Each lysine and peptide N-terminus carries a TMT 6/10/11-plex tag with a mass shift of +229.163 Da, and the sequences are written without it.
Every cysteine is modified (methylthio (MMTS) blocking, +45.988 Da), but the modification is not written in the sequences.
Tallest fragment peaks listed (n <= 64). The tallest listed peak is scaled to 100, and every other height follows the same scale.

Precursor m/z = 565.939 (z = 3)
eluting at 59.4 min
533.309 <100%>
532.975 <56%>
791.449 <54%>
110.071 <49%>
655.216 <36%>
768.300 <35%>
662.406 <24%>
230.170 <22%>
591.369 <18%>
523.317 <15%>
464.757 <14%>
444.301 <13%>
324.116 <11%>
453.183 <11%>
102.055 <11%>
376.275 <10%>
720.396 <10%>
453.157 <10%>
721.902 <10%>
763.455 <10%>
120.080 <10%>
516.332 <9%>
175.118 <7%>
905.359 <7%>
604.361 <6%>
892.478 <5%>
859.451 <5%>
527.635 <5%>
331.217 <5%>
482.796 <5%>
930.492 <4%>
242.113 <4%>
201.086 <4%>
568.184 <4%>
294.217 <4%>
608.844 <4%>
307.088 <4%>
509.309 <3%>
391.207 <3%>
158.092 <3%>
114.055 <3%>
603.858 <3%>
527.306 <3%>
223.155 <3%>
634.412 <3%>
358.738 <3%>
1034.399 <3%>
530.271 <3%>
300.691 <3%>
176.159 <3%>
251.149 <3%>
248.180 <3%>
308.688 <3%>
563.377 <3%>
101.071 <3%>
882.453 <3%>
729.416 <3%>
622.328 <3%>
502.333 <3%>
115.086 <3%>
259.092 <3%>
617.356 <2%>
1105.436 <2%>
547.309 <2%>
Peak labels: {"y1": 175.118, "y2": 324.116, "y3": 453.157, "y4": 568.184, "y5": 655.216, "y6": 768.300, "y7": 905.359, "y7++": 453.183, "y8": 1034.399, "y9": 1105.436, "b1": 331.217, "b2": 444.301, "b3": 591.369, "b4": 662.406, "b5": 791.449, "b6++": 464.757, "b9++": 622.328, "y1-NH3": 158.092, "y2-NH3": 307.088, "a3": 563.377, "a4": 634.412, "a5": 763.455, "internal AE": 201.086, "internal HL-CO": 223.155, "internal HL": 251.149, "imm E": 102.055, "imm H": 110.071, "imm F": 120.080, "intact tag": 230.170}
Call: TIFAEHLSDECR
Assignment confidence: secure
Modifications: only the fixed ones
Calculated monoisotopic mass: 1694.7959 Da
Intensity explained: 55%
Backbone bonds with an ion: 11 of 11
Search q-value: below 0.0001
Precursor neutral mass: 1694.795 Da

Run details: Sample: Mus musculus. Experimental condition: strain: C57BL/6J; material: quadriceps muscle; extract: TiO2 phosphopeptide enrichment (acetyl-lysine flow-through); sex: female; mixed groups: young, aged, aged + Corylin, pooled reference. Enzymatic digestion was performed using trypsin. Instrument for these spectra: Orbitrap Fusion Lumos.